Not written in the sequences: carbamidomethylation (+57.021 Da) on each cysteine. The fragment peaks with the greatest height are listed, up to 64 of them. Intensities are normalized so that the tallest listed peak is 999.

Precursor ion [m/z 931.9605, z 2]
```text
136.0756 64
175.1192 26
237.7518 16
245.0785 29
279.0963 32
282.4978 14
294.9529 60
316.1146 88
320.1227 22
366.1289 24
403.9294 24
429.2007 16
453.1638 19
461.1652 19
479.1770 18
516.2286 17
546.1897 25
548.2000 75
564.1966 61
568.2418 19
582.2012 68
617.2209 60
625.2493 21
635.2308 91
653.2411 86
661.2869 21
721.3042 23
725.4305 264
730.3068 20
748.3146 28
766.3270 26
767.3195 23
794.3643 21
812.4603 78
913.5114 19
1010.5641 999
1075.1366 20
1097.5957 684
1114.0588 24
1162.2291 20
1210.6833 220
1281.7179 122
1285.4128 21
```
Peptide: SSYDEALSPTSPGPLSVR
Conf.: near certain
Also possible: -
PTMs: none; Precursor error: +0.4 ppm; Source protein: Polyhomeotic-like protein 1 (PHC1, P78364); Position in protein: 888-905; Protein's organism: Homo sapiens; Precursor neutral mass: 1861.906 Da; Order not shown by the fragments: S1-D4, P12-V17
Peak labels:
```text
136.0756 64 imm. Y
175.1192 26 y1+
237.7518 16 none
245.0785 29 int(DE)
279.0963 32 int(YD)
282.4978 14 none
294.9529 60 none
316.1146 88 int(DEA)
320.1227 22 b3-H2O+
366.1289 24 int(SYD)
403.9294 24 none
429.2007 16 int(DEAL)
453.1638 19 b4+
461.1652 19 none
479.1770 18 int(YDEA)
516.2286 17 none
546.1897 25 none
548.2000 75 none
564.1966 61 b5-H2O+
568.2418 19 none
582.2012 68 b5+
617.2209 60 none
625.2493 21 a6+
635.2308 91 b6-H2O+
653.2411 86 b6+
661.2869 21 none
721.3042 23 none
725.4305 264 y7+
730.3068 20 none
748.3146 28 b7-H2O+
766.3270 26 b7+
767.3195 23 none
794.3643 21 none
812.4603 78 y8+
913.5114 19 y9+
1010.5641 999 y10+
1075.1366 20 none
1097.5957 684 y11+
1114.0588 24 none
1162.2291 20 none
1210.6833 220 y12+
1281.7179 122 y13+
1285.4128 21 none
```

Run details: Species sampled: Homo sapiens. These are HCD spectra.